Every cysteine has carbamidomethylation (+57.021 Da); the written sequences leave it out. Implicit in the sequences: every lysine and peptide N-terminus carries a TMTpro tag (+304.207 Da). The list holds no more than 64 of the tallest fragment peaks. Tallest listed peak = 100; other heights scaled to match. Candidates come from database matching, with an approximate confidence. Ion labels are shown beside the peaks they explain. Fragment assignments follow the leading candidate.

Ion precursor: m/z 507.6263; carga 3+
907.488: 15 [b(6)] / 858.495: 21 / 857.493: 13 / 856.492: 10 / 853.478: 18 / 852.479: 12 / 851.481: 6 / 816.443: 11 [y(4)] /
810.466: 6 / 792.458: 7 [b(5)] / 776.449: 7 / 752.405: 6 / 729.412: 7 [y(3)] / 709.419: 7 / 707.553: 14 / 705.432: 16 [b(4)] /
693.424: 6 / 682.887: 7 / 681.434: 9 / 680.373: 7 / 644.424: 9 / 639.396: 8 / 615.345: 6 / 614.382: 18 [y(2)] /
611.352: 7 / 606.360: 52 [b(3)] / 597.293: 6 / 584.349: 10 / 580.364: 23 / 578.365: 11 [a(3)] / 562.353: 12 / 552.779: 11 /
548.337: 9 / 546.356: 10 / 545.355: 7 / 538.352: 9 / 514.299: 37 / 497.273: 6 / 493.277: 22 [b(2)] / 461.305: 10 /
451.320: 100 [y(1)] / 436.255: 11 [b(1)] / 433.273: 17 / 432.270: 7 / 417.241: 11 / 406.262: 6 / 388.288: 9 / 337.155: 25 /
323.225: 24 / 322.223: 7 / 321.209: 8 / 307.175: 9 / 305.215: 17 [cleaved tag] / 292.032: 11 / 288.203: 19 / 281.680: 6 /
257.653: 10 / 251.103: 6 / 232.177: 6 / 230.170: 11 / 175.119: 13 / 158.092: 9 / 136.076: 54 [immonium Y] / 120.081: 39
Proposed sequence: MGIVSDYK - confident, 99%
Modified residues: only the fixed ones
Elemental formula: C56[13C]14H115N11[15N]4O19S
Calculated mass: 1519.8565 Da
Share of listed intensity explained: 37%
Backbone bonds with an ion: 7 of 7
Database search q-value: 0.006
Stretches of unproven order: none

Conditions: Species of origin: Mus musculus. Experimental condition: extract: streptavidin-enriched biotinylated proteins; fraction: fraction 8. The digestion used trypsin. Dissociation method: HCD.